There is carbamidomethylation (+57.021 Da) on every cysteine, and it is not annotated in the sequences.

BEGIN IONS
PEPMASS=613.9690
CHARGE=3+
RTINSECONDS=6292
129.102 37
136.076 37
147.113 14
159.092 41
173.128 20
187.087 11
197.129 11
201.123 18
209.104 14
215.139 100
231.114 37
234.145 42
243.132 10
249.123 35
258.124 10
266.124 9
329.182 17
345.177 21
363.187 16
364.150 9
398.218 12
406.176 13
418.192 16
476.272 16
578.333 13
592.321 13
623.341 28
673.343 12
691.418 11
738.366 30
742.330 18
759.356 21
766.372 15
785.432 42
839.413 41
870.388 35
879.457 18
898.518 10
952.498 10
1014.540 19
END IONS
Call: EFFAHQQLTDFLESK (confidence 0.99)
Molecular formula: C85H122N20O26; Precursor error: +0.7 ppm; Intensity explained: 42%; Cleavages seen: 9 of 14
Peak labels: 147.113 (y1+); 234.145 (y2+); 363.187 (y3+); 476.272 (y4+); 623.341 (y5+); 738.366 (y6+); 839.413 (y7+); 952.498 (y8+); 673.343 (y11++); 129.102 (y1-H2O+); 345.177 (y3-H2O+); 406.176 (b3-H2O+); 742.330 (b6-H2O+); 870.388 (b7-H2O+); 249.123 (a2+); 364.150 (int. TDF)

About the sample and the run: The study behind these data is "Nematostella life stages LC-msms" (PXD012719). Biological source: Nematostella vectensis. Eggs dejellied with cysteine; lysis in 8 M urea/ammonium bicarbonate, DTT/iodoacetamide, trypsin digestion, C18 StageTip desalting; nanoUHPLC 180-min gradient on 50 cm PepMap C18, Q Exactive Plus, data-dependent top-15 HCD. The proteins were cleaved with trypsin. The peptide ions were fragmented by HCD.